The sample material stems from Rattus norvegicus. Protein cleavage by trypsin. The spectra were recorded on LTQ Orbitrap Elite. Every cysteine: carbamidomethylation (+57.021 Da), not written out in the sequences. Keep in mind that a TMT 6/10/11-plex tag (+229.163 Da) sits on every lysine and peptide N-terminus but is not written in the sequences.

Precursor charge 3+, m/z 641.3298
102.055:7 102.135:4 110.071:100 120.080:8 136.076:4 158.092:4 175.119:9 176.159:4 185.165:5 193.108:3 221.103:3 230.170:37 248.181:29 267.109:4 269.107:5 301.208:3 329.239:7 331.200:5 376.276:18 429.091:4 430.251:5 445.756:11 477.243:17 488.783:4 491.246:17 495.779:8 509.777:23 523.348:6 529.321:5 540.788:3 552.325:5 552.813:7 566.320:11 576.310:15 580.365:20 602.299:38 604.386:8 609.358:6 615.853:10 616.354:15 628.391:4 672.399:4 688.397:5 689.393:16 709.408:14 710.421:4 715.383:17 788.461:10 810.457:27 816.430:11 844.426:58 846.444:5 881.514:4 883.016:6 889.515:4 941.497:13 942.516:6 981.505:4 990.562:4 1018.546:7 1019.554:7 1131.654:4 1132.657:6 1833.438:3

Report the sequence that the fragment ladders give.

Since the precursor at m/z 641.3298 has charge 3+, its neutral mass is 1920.968 Da.

Beginning at water plus a proton (19.018), read the y ions from the C-terminus:
y1 376.276: +357.258 = K(+229.16)
y2 523.348: +147.072 = F
y3 580.365: +57.017 = G
y4 709.408: +129.043 = E
y5 810.457: +101.049 = T
y6 941.497: +131.040 = M
From: last y ion; to: whole peptide (MH+); difference: 980.48 = an unresolved gap

The b ladder begins at 1.007 (a proton) and is read from the N-terminus:
b1 301.208: +300.201 = A with the terminal +229.16
b2 430.251: +129.043 = E
b4 602.299: +172.048 = maybe D + G; order not shown
b5 715.383: +113.084 = L/I
b6 844.426: +129.043 = E

b 844.426 plus y 941.497 differs from the neutral mass plus two protons by 137.06 = H

These steps get as far as AE[172.048]LEHMTEGFK, leaving the gaps open. L is written for L/I.

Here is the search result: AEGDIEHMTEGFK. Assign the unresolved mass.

GD accounts for the 172.048 gap (calc. 172.048).
Calculated mass 1920.966 Da; observed 1920.968 Da.

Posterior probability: 99%
Interpreted peaks:
110.071  H immonium
844.426  b6
602.299  b4
230.170  intact tag
810.457  y5
580.365  y3
376.276  y1
715.383  b5
491.246  b7^2
709.408  y4
941.497  y6
816.430  a6
120.080  F immonium
102.055  E immonium
523.348  y2
430.251  b2
269.107  int HM
267.109  int EH
301.208  b1